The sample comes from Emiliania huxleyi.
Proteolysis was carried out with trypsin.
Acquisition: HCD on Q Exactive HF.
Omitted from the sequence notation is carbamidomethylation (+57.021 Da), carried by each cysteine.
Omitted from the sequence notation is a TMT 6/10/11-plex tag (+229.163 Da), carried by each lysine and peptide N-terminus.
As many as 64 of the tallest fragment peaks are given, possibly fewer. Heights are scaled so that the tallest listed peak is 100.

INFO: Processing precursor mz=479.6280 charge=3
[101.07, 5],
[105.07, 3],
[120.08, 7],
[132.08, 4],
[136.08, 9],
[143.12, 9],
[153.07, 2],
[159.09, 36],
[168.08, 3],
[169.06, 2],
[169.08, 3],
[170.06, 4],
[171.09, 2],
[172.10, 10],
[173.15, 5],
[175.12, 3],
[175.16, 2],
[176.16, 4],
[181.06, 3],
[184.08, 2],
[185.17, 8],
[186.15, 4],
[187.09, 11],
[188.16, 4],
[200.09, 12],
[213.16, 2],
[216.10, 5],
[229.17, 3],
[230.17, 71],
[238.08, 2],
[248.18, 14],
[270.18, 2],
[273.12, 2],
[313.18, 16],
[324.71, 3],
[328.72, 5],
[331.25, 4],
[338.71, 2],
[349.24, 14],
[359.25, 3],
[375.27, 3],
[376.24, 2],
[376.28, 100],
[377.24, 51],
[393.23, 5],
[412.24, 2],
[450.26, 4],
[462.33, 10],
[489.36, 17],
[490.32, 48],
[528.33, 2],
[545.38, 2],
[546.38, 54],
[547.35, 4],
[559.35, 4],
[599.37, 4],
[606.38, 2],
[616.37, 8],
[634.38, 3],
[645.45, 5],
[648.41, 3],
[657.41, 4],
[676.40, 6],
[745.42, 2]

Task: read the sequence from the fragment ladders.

The precursor m/z of 479.6280 at charge 3+ translates to a neutral mass of 1435.862 Da.

y-ion ladder, read starting at the C-terminus, from H2O plus a proton (19.018):
y1 376.28: +357.26 = K(+229.16)
y2 489.36: +113.08 = L/I
y3 546.38: +57.02 = G
Last y ion to whole peptide (MH+): 890.49 = a stretch that the mass alone does not identify

In the b series, reading runs from the N-terminus and begins at a proton (1.007):
b1 377.24: +376.23 = F with the terminal +229.16
b2 490.32: +113.08 = L/I
b3 676.40: +186.08 = W

From b 676.40, y 546.38 and the neutral mass: 215.10 = possibly N + T, or Q + S

What the steps support is FLW[gap 215.10]GLK; they leave the rest open. I and L are not distinguished.

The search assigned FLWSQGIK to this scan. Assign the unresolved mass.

- SQ: calculated 215.091, observed 215.10
Calculated mass 1435.859 Da; observed 1435.862 Da.

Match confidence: confident
Annotated peaks: 101.07: immonium Q; 120.08: immonium F; 159.09: immonium W; 216.10: internal SQ; 230.17: tag ion; 273.12: internal SQG; 349.24: a1; 359.25: y1-17; 376.28: y1; 377.24: b1; 462.33: a2; 489.36: y2; 490.32: b2; 546.38: y3; 648.41: a3; 657.41: y4-17; 676.40: b3; 745.42: b4-18